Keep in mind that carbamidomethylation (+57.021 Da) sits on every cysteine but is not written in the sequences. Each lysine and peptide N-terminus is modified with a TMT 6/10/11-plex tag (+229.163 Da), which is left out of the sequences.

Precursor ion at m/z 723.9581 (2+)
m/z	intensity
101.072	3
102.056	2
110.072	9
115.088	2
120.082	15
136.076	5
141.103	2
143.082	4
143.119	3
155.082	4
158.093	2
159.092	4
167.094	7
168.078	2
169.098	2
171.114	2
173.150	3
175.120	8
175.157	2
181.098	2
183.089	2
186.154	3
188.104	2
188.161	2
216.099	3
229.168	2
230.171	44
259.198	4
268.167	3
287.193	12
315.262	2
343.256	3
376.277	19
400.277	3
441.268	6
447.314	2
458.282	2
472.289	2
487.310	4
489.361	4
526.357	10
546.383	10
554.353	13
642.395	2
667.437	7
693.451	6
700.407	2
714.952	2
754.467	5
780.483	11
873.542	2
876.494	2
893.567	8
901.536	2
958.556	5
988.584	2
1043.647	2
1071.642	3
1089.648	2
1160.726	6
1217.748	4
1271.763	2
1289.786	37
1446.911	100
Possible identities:
#1 GPGILSFGLK [firm]
Modified residues: only the fixed ones | Intensity explained: 67% | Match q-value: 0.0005 | Source protein: Aminotransferase class I/II-fold pyridoxal phosphate-dependent enzyme (metY2, Q0JZ13) | Residues: 336-345 | Organism: Cupriavidus necator
Ions assigned: 120.08 -> imm. F | 230.17 -> intact tag | 259.20 -> a1 | 268.17 -> int(PGI) | 287.19 -> b1 | 376.28 -> y1 | 441.27 -> b3 | 489.36 -> y2 | 526.36 -> a4 | 546.38 -> y3 | 554.35 -> b4 | 667.44 -> b5 | 693.45 -> y4 | 714.95 -> precursor-H2O²⁺ | 754.47 -> b6 | 780.48 -> y5 | 873.54 -> a7 | 893.57 -> y6 | 901.54 -> b7 | 958.56 -> b8 | 1043.65 -> a9 | 1071.64 -> b9 | 1160.73 -> y9 | 1446.91 -> precursor

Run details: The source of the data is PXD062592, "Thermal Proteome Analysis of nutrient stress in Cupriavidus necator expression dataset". Sample source (organism): Cupriavidus necator H16. Experimental condition: strain: H16; material: cells. Digested with trypsin. Data were collected on Q Exactive. Fragments with a clear isotope pattern were recalculated as singly charged ions.